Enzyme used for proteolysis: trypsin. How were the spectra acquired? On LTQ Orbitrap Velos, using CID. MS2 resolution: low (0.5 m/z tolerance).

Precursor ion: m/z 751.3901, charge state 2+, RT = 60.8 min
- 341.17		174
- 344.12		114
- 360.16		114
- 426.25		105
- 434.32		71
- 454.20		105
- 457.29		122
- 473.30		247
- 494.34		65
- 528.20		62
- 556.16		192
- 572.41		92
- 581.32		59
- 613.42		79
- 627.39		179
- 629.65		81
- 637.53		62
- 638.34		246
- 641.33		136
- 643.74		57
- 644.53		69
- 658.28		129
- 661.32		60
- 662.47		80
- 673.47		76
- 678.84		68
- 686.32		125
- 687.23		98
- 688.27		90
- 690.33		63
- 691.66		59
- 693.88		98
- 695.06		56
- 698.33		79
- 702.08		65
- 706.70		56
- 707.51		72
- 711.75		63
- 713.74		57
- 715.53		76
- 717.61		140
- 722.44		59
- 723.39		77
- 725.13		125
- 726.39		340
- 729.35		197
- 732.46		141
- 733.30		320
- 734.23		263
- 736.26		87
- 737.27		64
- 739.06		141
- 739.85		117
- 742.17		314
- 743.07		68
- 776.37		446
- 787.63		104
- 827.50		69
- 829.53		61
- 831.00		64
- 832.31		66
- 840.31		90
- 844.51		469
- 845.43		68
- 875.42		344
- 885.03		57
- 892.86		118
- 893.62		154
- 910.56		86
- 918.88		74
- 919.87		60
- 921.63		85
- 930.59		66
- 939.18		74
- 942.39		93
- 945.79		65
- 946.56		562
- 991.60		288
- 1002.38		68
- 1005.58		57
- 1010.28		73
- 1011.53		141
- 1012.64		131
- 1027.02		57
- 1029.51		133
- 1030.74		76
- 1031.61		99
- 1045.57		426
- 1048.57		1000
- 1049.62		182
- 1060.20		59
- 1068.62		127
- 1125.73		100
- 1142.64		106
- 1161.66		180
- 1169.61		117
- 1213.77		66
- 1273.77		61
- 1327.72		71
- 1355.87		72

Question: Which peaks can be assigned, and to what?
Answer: y4 434.32 | y6 +DL 662.47 | y7 +N 776.37 | y8 +V 875.42 | y9 +A 946.56 | y10 +V 1045.57 | y12 +DI 1273.77 | y13++ +I 693.88 | b3 +DID 344.12 | b4 +I 457.29 | b5 +V 556.16 | b6 +A 627.39 | b7 +V 726.39 | b8 +N 840.31 | b10 +DL 1068.62 | b11 +T 1169.61 | a5 528.20 | parent-H2O++ 742.17

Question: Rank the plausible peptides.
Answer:
- DIDIVAVNDLTDAK (confidence 99%)